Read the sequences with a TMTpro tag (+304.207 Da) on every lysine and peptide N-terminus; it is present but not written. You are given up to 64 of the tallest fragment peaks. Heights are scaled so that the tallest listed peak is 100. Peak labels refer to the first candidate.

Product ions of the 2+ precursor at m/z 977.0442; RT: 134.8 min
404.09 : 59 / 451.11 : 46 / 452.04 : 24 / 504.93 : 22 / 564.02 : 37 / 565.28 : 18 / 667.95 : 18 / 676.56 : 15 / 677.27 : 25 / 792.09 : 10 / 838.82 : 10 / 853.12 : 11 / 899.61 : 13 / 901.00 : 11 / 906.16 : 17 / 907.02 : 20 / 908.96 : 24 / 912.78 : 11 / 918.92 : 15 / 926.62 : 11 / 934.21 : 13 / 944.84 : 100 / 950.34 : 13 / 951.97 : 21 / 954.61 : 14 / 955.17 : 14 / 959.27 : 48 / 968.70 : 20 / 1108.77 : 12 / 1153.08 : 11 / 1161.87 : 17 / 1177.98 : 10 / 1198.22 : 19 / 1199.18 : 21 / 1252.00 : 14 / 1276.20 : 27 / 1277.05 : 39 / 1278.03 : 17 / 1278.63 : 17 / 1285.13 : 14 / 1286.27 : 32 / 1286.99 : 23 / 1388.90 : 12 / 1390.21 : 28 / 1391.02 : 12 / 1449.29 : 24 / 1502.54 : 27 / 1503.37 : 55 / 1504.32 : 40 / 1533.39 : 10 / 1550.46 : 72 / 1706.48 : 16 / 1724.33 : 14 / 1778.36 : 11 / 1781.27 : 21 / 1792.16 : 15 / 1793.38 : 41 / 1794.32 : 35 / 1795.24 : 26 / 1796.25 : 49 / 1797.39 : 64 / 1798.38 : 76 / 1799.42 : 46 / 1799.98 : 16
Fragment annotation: 451.11 is y1, 564.02 is y2, 677.27 is y3, 404.09 is b1, 1502.54 is b10
Proposed sequence: VTYSYENDLLK [confident]
Formula: C77[13C]14H143N15[15N]4O27 | Calculated mass: 1952.0752 Da | Share of listed intensity explained: 12% | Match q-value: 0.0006 | Order not shown by the fragments: T2-D8

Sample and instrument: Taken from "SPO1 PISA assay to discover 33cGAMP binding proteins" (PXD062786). This sample is of Bacillus phage SPO1 origin. Sample conditions: material: phage-infected cell lysate; extract: soluble protein after heat treatment (PISA); multiplexed conditions: buffer control, 3′3′-cGAMP 200 µM, 3′3′-cGG 200 µM; heat gradient 48–58 °C. Protease for the digest: trypsin. These are CID spectra acquired on Orbitrap Eclipse. MS2 resolution: low (0.5 m/z tolerance).